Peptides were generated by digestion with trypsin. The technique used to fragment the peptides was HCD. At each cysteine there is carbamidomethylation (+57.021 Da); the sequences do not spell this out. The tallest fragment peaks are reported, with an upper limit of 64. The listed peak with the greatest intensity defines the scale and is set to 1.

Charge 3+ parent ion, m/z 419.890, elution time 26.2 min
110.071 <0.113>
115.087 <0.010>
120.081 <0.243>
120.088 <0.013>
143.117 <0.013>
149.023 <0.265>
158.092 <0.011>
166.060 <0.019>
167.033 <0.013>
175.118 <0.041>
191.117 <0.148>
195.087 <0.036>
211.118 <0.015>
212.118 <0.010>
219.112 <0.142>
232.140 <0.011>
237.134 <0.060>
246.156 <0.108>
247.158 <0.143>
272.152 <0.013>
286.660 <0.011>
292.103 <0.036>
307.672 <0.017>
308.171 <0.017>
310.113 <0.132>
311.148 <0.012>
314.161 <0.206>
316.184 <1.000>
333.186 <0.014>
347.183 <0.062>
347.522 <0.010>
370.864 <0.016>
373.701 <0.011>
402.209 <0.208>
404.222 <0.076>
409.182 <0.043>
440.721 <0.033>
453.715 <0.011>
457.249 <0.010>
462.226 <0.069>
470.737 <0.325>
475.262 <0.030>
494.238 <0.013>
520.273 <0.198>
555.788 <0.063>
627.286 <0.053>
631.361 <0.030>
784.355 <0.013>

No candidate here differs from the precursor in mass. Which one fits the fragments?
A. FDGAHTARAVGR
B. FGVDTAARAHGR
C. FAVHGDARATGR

Result: C, FAVHGDARATGR. Match counts for b and y ions: 3 for A, 3 for B and 13 for C.

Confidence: highly likely
Fragment annotation: y1 at 175.118, y2 at 232.140, y3 at 333.186, y4 at 404.222, y6 at 631.361, y6(2+) at 316.184, y7(2+) at 373.701, y8(2+) at 402.209, y9(2+) at 470.737, y9(3+) at 314.161, y10(2+) at 520.273, y10(3+) at 347.183, y11(2+) at 555.788, y11(3+) at 370.864, b2 at 219.112, b6 at 627.286, y1-NH3 at 158.092, y5-NH3(2+) at 272.152, y6-NH3(2+) at 307.672, y9-NH3(2+) at 462.226, a2 at 191.117, int HG at 195.087, int VH at 237.134, int AVH at 308.171, int HGD at 310.113, int VHGD at 409.182, H immonium at 110.071, F immonium at 120.081